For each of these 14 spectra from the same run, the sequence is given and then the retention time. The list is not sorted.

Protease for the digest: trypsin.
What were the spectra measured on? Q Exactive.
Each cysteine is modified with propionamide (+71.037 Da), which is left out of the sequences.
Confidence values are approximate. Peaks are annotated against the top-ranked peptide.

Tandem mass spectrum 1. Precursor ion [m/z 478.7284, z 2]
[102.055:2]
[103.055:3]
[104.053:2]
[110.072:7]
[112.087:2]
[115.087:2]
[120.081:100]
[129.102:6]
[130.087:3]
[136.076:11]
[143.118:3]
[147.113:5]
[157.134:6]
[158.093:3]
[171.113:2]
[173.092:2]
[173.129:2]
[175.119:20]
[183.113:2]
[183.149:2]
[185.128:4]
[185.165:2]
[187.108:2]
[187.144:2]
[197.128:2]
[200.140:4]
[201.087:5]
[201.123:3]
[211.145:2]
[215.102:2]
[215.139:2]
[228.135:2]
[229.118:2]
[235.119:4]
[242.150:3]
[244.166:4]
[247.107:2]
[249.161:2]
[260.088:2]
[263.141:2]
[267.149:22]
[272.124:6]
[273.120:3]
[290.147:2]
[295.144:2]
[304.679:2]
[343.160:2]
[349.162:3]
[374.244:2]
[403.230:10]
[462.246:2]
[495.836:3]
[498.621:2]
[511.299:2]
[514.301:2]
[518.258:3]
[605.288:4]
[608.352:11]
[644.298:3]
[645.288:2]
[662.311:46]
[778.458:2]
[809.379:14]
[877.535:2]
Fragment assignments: 175.119 is y1 +R; 290.147 is y2 +D; 403.230 is y3 +I; 518.258 is y4 +D; 605.288 is y5 +S; 662.311 is y6 +G; 809.379 is y7 +F; 295.144 is b2 +FF; 158.093 is y1-NH3; 273.120 is y2-NH3; 644.298 is y6-H2O; 645.288 is y6-NH3; 267.149 is a2; 201.123 is internal DI-CO; 229.118 is internal DI; 260.088 is internal GSD; 112.087 is immonium R-NH3; 120.081 is immonium F
Putative peptide: FFGSDIDR
Assignment confidence: firm
RT (min): 29.4

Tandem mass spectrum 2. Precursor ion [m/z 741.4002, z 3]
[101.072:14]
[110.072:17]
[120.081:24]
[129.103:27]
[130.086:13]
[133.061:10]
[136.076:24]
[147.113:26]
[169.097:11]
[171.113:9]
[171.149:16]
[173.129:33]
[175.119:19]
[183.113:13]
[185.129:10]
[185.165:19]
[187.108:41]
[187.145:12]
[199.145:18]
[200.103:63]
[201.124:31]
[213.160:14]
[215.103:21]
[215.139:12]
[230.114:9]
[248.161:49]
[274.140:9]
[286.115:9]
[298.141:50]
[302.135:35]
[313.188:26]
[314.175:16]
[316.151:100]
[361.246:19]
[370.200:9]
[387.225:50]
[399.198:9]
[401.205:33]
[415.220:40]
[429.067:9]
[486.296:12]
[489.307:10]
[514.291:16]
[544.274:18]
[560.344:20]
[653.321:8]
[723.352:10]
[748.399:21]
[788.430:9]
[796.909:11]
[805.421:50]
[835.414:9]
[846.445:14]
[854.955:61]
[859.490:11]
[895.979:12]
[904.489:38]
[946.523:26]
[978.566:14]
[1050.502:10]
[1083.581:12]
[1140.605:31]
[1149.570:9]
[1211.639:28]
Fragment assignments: 147.113 is y1 +K; 248.161 is y2 +T; 361.246 is y3 +I; 489.307 is y4 +Q; 560.344 is y5 +A; 859.490 is y8 +AEV; 946.523 is y9 +S; 1083.581 is y10 +H; 1140.605 is y11 +G; 1211.639 is y12 +A; 748.399 is y15++ +GNL; 805.421 is y16++ +N; 854.955 is y17++ +V; 904.489 is y18++ +V; 201.124 is b2 +LS; 316.151 is b3 +D; 415.220 is b4 +V; 514.291 is b5 +V; 129.103 is y1-H2O; 130.086 is y1-NH3; 796.909 is y16-NH3++; 846.445 is y17-NH3++; 895.979 is y18-NH3++; 183.113 is b2-H2O; 298.141 is b3-H2O; 173.129 is a2; 387.225 is a4; 486.296 is a5; 171.113 is internal VA; 171.149 is internal VV-CO; 185.129 is internal LA; 187.108 is internal DV-CO; 187.145 is internal IT-CO; 199.145 is internal VV; 200.103 is internal AQ; 215.103 is internal DV; 215.139 is internal IT; 286.115 is internal NGN; 302.135 is internal SDV; 313.188 is internal VVN; 314.175 is internal DVV; 399.198 is internal NGNL; 401.205 is internal SDVV; 101.072 is immonium Q; 110.072 is immonium H
Putative peptide: LSDVVVNGNLAGHSAEVAQITK
Assignment confidence: firm
RT (min): 32.2

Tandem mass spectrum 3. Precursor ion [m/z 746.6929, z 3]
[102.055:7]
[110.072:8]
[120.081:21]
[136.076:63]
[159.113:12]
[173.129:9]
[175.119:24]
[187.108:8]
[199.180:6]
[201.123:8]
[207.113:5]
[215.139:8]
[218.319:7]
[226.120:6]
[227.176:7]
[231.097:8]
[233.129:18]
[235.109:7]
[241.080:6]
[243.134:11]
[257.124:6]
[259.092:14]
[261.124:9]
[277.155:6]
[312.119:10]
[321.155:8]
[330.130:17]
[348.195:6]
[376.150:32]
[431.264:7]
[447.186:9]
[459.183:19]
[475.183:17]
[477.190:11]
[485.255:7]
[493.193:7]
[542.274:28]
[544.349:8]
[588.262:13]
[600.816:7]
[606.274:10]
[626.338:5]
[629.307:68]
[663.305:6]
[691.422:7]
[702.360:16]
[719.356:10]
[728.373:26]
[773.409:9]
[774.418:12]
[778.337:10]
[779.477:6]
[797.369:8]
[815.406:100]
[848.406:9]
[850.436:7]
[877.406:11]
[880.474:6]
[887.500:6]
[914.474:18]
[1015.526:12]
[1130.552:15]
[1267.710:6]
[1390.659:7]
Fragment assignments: 175.119 is y1 +R; 485.255 is y3 +FY; 542.274 is y4 +G; 629.307 is y5 +S; 728.373 is y6 +V; 815.406 is y7 +S; 914.474 is y8 +V; 1015.526 is y9 +T; 1130.552 is y10 +D; 1390.659 is y12 +PY; 259.092 is b2 +EE; 330.130 is b3 +A; 493.193 is b4 +Y; 606.274 is b5 +L; 719.356 is b6 +L; 848.406 is b7 +E; 321.155 is y2-NH3; 241.080 is b2-H2O; 312.119 is b3-H2O; 475.183 is b4-H2O; 588.262 is b5-H2O; 102.055 is a1; 231.097 is a2; 159.113 is internal VS-CO; 173.129 is internal TV-CO; 187.108 is internal VS; 199.180 is internal LL-CO; 201.123 is internal TV; 207.113 is internal AY-CO; 215.139 is internal LE-CO; 227.176 is internal LL; 233.129 is internal PY-CO; 235.109 is internal AY; 243.134 is internal LE; 261.124 is internal PY; 277.155 is internal YL; 348.195 is internal AYL; 376.150 is internal PYD; 120.081 is immonium F; 136.076 is immonium Y
Putative peptide: EEAYLLEPYDTVSVSGFYR
Assignment confidence: firm
RT (min): 50.9

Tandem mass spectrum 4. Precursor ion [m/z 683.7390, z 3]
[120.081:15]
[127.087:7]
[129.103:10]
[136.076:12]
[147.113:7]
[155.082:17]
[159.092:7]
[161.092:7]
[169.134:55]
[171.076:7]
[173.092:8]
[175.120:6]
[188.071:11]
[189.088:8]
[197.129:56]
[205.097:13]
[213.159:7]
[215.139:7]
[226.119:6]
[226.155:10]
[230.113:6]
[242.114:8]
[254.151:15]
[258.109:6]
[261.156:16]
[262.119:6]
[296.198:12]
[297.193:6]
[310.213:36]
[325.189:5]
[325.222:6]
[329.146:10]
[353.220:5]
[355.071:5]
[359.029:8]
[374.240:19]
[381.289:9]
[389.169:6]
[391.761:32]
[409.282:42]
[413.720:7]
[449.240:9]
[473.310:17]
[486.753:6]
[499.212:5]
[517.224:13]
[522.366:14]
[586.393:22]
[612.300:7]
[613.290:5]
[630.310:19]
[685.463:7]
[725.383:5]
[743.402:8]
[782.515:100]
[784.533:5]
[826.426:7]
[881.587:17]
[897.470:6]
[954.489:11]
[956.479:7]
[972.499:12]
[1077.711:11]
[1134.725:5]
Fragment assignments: 147.113 is y1 +K; 261.156 is y2 +N; 374.240 is y3 +I; 473.310 is y4 +V; 586.393 is y5 +I; 685.463 is y6 +V; 782.515 is y7 +P; 391.761 is y7++; 881.587 is y8 +V; 1077.711 is y10 +PV; 1134.725 is y11 +G; 189.088 is b2 +TS; 389.169 is b4 +AE; 517.224 is b5 +Q; 630.310 is b6 +I; 743.402 is b7 +L; 972.499 is b10 +TAG; 129.103 is y1-H2O; 171.076 is b2-H2O; 242.114 is b3-H2O; 499.212 is b5-H2O; 612.300 is b6-H2O; 613.290 is b6-NH3; 725.383 is b7-H2O; 826.426 is b8-H2O; 897.470 is b9-H2O; 954.489 is b10-H2O; 161.092 is a2; 127.087 is internal GP-CO; 155.082 is internal GP; 169.134 is internal PV-CO; 173.092 is internal TA; 197.129 is internal PV; 213.159 is internal VI; 215.139 is internal LT; 226.119 is internal AGP; 230.113 is internal TAG; 254.151 is internal GPV; 258.109 is internal EQ; 296.198 is internal PVV; 310.213 is internal PVI; 325.189 is internal AGPV; 329.146 is internal AEQ; 353.220 is internal GPVV; 409.282 is internal VPVI; 522.366 is internal PVIVI
Putative peptide: TSAEQILTAGPVVPVIVINK
Assignment confidence: firm
RT (min): 50.2

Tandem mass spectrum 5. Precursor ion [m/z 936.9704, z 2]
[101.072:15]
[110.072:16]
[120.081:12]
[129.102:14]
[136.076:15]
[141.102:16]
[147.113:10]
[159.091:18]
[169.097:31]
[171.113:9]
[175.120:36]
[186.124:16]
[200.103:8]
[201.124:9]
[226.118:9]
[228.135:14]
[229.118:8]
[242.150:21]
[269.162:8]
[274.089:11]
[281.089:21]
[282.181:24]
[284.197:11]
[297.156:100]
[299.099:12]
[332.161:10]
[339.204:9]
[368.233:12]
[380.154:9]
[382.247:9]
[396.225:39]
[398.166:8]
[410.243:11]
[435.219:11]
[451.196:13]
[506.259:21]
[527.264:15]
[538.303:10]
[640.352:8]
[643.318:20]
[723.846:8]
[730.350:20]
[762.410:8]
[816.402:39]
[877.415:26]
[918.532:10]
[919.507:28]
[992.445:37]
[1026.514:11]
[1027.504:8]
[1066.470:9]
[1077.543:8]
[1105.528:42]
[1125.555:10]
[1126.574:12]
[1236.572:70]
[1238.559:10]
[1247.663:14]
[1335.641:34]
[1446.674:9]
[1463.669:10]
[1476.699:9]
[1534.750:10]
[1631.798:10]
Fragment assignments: 147.113 is y1 +K; 435.219 is y4 +NSS; 506.259 is y5 +A; 643.318 is y6 +H; 730.350 is y7 +S; 877.415 is y8 +F; 992.445 is y9 +D; 1105.528 is y10 +I; 1236.572 is y11 +M; 1335.641 is y12 +V; 1534.750 is y14 +AQ; 1631.798 is y15 +P; 816.402 is y15++; 242.150 is b3 +AGL; 339.204 is b4 +P; 410.243 is b5 +A; 538.303 is b6 +Q; 129.102 is y1-H2O; 1446.674 is y13-NH3; 723.846 is y13-NH3++; 1126.574 is b11-NH3; 101.072 is a2; 382.247 is a5; 141.102 is internal PA-CO; 169.097 is internal PA; 171.113 is internal GL; 200.103 is internal AQ; 201.124 is internal ID-CO; 228.135 is internal QV; 229.118 is internal ID; 282.181 is internal LPA; 297.156 is internal PAQ; 396.225 is internal PAQV; 527.264 is internal PAQVM; 640.352 is internal PAQVMI; 110.072 is immonium H; 120.081 is immonium F
Putative peptide: AGLPAQVMIDFSHANSSK
Assignment confidence: firm
RT (min): 41.5

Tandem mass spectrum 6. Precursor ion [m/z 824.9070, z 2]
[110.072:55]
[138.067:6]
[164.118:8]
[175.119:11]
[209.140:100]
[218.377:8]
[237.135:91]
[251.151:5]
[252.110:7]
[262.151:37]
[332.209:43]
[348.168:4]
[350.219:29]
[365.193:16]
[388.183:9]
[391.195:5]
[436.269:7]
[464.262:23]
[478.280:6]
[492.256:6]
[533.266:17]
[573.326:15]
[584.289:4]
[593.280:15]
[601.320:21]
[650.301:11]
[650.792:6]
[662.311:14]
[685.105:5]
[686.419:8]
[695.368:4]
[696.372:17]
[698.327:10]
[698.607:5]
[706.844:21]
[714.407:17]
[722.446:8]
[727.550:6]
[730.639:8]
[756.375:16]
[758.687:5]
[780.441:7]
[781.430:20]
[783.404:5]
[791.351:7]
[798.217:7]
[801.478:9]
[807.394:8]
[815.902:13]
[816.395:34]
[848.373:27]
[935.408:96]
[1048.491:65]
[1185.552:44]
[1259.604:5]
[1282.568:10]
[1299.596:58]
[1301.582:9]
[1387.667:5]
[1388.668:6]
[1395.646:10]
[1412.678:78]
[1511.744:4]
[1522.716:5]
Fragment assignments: 175.119 is y1 +R; 262.151 is y2 +S; 391.195 is y3 +E; 533.266 is y5 +AA; 662.311 is y6 +E; 791.351 is y7 +E; 848.373 is y8 +G; 935.408 is y9 +S; 1048.491 is y10 +L; 1185.552 is y11 +H; 593.280 is y11++; 1299.596 is y12 +N; 650.301 is y12++; 1412.678 is y13 +I; 706.844 is y13++; 1511.744 is y14 +V; 756.375 is y14++; 237.135 is b2 +HV; 350.219 is b3 +I; 464.262 is b4 +N; 601.320 is b5 +H; 714.407 is b6 +L; 1387.667 is b13; 1282.568 is y12-NH3; 1395.646 is y13-NH3; 698.327 is y13-NH3++; 332.209 is b3-H2O; 584.289 is b5-NH3; 209.140 is a2; 436.269 is a4; 573.326 is a5; 815.902 is precursor-H2O++; 816.395 is precursor-NH3++; 251.151 is internal HL; 252.110 is internal NH; 365.193 is internal INH; 478.280 is internal INHL; 110.072 is immonium H; 1388.668 is b13 M+1
Putative peptide: HVINHLSGEEAAESR
Assignment confidence: firm
RT (min): 17.3

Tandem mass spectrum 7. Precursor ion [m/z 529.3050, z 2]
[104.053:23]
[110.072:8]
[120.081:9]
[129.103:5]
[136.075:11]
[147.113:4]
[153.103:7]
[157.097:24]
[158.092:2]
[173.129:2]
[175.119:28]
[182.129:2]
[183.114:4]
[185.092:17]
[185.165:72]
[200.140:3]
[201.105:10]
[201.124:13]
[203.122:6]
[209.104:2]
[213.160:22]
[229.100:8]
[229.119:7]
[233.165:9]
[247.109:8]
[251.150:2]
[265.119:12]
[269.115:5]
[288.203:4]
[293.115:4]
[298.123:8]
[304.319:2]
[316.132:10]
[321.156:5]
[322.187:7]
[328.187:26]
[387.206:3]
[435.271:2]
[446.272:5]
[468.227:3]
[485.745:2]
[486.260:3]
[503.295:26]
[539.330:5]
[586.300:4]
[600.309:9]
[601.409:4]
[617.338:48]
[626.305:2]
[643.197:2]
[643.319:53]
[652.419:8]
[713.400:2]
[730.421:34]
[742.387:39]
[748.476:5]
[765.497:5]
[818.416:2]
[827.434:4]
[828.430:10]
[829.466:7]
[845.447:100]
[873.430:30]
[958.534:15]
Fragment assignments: 175.119 is y1 +R; 288.203 is y2 +L; 446.272 is y4 +GT; 503.295 is y5 +G; 617.338 is y6 +N; 730.421 is y7 +L; 845.447 is y8 +D; 958.534 is y9 +L; 213.160 is b2 +VL; 328.187 is b3 +D; 158.092 is y1-NH3; 600.309 is y6-NH3; 713.400 is y7-NH3; 827.434 is y8-H2O; 185.165 is a2; 201.124 is internal LD-CO; 229.119 is internal LD
Putative peptide: VLDLNGGTLR
Assignment confidence: firm
Probably mixed in: SPMVGTFYR, 2+, precursor 529.26. Ions: 185.092 is b2; 316.132 is b3; 586.300 is y4; 643.319 is y5; 742.387 is y6; 873.430 is y7
RT (min): 30.1

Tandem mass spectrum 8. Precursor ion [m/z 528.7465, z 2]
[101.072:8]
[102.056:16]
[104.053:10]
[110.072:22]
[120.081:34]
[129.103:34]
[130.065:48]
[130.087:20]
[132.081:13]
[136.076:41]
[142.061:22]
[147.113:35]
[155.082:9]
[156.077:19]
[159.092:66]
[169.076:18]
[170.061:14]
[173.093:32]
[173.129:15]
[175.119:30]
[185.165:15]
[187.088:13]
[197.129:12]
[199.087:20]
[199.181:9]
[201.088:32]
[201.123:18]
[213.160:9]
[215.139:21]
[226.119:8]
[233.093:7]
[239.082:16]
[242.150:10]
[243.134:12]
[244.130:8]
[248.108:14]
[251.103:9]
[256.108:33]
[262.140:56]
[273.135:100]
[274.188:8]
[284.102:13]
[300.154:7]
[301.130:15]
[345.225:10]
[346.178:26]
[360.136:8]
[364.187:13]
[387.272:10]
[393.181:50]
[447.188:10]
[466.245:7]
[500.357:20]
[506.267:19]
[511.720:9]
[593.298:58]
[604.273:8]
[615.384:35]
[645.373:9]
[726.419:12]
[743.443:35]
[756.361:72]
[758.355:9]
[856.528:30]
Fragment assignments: 147.113 is y1 +K; 262.140 is y2 +D; 393.181 is y3 +M; 506.267 is y4 +L; 593.298 is y5 +S; 756.361 is y6 +Y; 301.130 is b2 +NW; 129.103 is y1-H2O; 130.087 is y1-NH3; 244.130 is y2-H2O; 284.102 is b2-NH3; 273.135 is a2; 346.178 is internal YSL-H2O; 364.187 is internal YSL; 447.188 is internal SLMD; 104.053 is immonium M; 136.076 is immonium Y; 159.092 is immonium W
Putative peptide: NWYSLMDK
Assignment confidence: firm
RT (min): 38.7

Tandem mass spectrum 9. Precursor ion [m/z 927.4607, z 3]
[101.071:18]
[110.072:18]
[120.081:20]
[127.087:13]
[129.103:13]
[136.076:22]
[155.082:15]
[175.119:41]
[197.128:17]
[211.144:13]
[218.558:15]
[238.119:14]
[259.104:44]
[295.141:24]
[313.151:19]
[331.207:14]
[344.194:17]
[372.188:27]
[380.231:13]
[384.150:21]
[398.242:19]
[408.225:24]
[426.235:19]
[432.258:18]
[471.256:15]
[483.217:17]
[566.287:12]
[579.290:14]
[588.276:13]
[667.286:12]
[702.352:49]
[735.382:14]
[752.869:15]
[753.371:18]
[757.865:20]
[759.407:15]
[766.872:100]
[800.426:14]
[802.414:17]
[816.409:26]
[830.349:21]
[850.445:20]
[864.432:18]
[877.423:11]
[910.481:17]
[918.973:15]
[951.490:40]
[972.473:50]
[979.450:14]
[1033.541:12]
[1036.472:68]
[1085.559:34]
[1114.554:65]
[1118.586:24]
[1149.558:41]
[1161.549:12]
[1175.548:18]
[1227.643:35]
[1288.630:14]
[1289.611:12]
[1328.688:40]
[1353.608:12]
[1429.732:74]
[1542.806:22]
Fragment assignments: 175.119 is y1 +R; 331.207 is y3 +GV; 432.258 is y4 +T; 735.382 is y7 +M[+15.9949]GV; 864.432 is y8 +E; 979.450 is y9 +D; 1036.472 is y10 +G; 1149.558 is y11 +L; 259.104 is b3 +SGN; 372.188 is b4 +I; 471.256 is b5 +V; 702.352 is b13++; 766.872 is b14++ +E; 816.409 is b15++ +V; 800.426 is y8-CH4SO; 972.473 is y10-CH4SO; 1085.559 is y11-CH4SO; 579.290 is b11-H2O++; 757.865 is b14-H2O++; 344.194 is a4; 110.072 is immonium H
Putative peptide: SGNIVLHTDHTLDEVLGDEM[+15.9949]GVTGVR
Assignment confidence: firm
RT (min): 41.8

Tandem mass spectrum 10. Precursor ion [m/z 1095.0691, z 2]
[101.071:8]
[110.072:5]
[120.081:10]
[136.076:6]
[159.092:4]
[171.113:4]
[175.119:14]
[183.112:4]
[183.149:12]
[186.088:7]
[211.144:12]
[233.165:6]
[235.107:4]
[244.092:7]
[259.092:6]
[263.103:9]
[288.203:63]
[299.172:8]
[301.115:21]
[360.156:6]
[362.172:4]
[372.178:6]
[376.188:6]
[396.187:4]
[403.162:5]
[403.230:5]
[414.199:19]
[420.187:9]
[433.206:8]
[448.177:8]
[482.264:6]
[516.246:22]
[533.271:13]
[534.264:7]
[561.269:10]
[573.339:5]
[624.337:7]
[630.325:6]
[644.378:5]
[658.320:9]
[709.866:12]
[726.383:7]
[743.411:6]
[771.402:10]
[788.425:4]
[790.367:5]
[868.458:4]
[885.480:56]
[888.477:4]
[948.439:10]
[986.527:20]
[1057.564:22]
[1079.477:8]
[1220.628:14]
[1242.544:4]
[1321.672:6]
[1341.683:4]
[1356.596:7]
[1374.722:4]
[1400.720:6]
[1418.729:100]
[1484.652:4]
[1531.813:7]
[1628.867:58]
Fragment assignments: 175.119 is y1 +R; 288.203 is y2 +L; 403.230 is y3 +D; 573.339 is y5 +GL; 644.378 is y6 +A; 788.425 is y8 +GS; 885.480 is y9 +P; 986.527 is y10 +T; 1057.564 is y11 +A; 1220.628 is y12 +Y; 1321.672 is y13 +T; 1418.729 is y14 +P; 709.866 is y14++; 1531.813 is y15 +L; 1628.867 is y16 +P; 888.477 is y17++ +F; 171.113 is b2 +IG; 299.172 is b3 +Q; 414.199 is b4 +D; 561.269 is b5 +F; 658.320 is b6 +P; 771.402 is b7 +L; 868.458 is b8 +P; 1400.720 is y14-H2O; 396.187 is b4-H2O; 533.271 is a5; 630.325 is a6; 743.411 is a7; 183.149 is internal PL-CO; 186.088 is internal GQ; 211.144 is internal PL; 235.107 is internal YA; 244.092 is internal QD; 263.103 is internal DF; 301.115 is internal GQD; 360.156 is internal DFP; 362.172 is internal PTY; 433.206 is internal PTYA; 101.071 is immonium Q; 120.081 is immonium F; 136.076 is immonium Y
Putative peptide: IGQDFPLPTYATPGSAGLDLR
Assignment confidence: firm
RT (min): 47.5

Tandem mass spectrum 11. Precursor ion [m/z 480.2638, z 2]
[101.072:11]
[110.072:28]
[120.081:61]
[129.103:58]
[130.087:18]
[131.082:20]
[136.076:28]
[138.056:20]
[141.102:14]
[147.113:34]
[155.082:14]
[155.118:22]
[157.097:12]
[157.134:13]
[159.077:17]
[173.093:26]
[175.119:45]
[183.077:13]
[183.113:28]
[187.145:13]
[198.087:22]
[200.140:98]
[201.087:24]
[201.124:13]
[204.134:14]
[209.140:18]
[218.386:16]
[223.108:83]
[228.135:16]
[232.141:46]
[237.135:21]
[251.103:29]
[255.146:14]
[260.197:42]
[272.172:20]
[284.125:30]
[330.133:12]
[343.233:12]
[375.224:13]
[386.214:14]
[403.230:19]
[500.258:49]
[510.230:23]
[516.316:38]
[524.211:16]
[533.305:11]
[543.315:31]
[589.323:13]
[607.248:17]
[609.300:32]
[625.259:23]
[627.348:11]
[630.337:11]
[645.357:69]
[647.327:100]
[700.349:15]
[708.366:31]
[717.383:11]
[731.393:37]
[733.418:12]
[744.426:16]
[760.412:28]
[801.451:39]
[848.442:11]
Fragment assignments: 175.119 is y1 +R; 403.230 is y3 +VE; 516.316 is y4 +L; 645.357 is y5 +E; 744.426 is y6 +V; 801.451 is y7 +G; 159.077 is b2 +AS; 627.348 is y5-H2O; 198.087 is b3-H2O; 131.082 is a2
Putative peptide: ASGVELVER
Assignment confidence: good
Could also be: TNVELQQK, speculative
RT (min): 22.9

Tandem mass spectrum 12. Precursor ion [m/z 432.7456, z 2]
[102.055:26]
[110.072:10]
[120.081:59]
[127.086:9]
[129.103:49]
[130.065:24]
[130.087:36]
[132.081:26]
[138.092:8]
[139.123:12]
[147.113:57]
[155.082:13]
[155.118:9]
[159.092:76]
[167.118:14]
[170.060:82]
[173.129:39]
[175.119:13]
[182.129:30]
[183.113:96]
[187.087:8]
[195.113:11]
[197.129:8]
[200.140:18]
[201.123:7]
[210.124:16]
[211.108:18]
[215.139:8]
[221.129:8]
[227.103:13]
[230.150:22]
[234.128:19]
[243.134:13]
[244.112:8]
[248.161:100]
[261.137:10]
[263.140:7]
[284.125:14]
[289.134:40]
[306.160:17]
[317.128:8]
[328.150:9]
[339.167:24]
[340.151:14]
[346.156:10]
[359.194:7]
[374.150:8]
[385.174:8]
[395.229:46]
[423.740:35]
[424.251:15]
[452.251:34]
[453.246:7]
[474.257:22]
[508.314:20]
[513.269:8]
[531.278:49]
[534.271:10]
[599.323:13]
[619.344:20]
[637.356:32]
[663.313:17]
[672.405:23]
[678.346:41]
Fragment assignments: 147.113 is y1 +K; 248.161 is y2 +T; 395.229 is y3 +F; 508.314 is y4 +L; 637.356 is y5 +E; 129.103 is y1-H2O; 130.087 is y1-NH3; 230.150 is y2-H2O; 619.344 is y5-H2O; 210.124 is b2-H2O; 211.108 is b2-NH3; 339.167 is b3-H2O; 340.151 is b3-NH3; 452.251 is b4-H2O; 599.323 is b5-H2O; 200.140 is a2; 423.740 is precursor-H2O++; 102.055 is immonium E; 120.081 is immonium F
Putative peptide: QVELFTK
Assignment confidence: firm
RT (min): 27.6

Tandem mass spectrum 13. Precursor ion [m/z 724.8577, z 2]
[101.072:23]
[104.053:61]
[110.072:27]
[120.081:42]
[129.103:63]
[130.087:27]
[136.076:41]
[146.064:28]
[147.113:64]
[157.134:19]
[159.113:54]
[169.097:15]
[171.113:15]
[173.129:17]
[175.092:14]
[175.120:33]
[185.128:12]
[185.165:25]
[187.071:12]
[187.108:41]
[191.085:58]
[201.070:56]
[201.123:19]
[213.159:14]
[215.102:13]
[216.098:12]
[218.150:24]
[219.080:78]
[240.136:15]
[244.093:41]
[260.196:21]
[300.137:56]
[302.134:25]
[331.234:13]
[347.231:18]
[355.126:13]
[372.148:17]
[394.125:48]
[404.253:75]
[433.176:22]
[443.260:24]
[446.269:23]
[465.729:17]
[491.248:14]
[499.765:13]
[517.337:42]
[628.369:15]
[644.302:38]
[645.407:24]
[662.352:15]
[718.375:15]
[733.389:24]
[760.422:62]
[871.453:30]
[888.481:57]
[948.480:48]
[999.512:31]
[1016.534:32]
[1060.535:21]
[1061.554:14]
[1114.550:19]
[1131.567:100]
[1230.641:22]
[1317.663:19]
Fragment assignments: 147.113 is y1 +K; 260.196 is y2 +L; 347.231 is y3 +S; 404.253 is y4 +G; 517.337 is y5 +L; 760.422 is y7 +DQ; 888.481 is y8 +Q; 1016.534 is y9 +Q; 1131.567 is y10 +D; 1230.641 is y11 +V; 1317.663 is y12 +S; 219.080 is b2 +MS; 433.176 is b4 +VD; 129.103 is y1-H2O; 130.087 is y1-NH3; 628.369 is y6-NH3; 871.453 is y8-NH3; 999.512 is y9-NH3; 499.765 is y9-H2O++; 1114.550 is y10-NH3; 201.070 is b2-H2O; 300.137 is b3-H2O; 191.085 is a2; 159.113 is internal SV-CO; 169.097 is internal SV-H2O; 171.113 is internal LG; 173.129 is internal SL-CO; 187.108 is internal SV; 201.123 is internal SL; 215.102 is internal VD; 216.098 is internal DQ-CO; 244.093 is internal DQ; 302.134 is internal SVD; 101.072 is immonium Q; 104.053 is immonium M
Putative peptide: MSVDQQDQLGSLK
Assignment confidence: firm
RT (min): 27.6

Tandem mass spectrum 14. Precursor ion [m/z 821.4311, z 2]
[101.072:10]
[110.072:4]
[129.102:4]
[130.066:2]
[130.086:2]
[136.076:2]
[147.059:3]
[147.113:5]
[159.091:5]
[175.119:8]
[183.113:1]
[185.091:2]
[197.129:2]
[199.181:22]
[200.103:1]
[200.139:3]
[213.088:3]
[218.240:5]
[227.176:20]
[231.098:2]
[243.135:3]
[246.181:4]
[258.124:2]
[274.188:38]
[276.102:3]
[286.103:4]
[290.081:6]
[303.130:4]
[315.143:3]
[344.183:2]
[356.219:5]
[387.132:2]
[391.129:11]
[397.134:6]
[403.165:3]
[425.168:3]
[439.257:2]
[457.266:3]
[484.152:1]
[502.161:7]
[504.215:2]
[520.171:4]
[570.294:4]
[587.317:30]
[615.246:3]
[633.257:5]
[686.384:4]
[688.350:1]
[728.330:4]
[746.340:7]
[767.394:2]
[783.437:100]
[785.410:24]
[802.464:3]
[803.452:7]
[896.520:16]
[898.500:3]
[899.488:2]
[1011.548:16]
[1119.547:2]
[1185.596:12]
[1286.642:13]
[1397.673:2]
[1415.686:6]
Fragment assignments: 175.119 is y1 +R; 274.188 is y2 +V; 587.317 is y5 +PTD; 686.384 is y6 +V; 783.437 is y7 +P; 896.520 is y8 +I; 1011.548 is y9 +D; 1185.596 is y10 +C; 1286.642 is y11 +T; 1415.686 is y12 +E; 227.176 is b2 +LL; 356.219 is b3 +E; 457.266 is b4 +T; 746.340 is b6 +CD; 570.294 is y5-NH3; 1397.673 is y12-H2O; 439.257 is b4-H2O; 728.330 is b6-H2O; 199.181 is a2; 197.129 is internal PV; 213.088 is internal ET-H2O; 231.098 is internal ET; 243.135 is internal LE; 276.102 is internal TC; 290.081 is internal CD; 344.183 is internal LET; 391.129 is internal TCD; 403.165 is internal CDI; 504.215 is internal TCDI; 520.171 is internal ETCD
Putative peptide: LLETCDIPVPTDVR
Assignment confidence: firm
RT (min): 38.6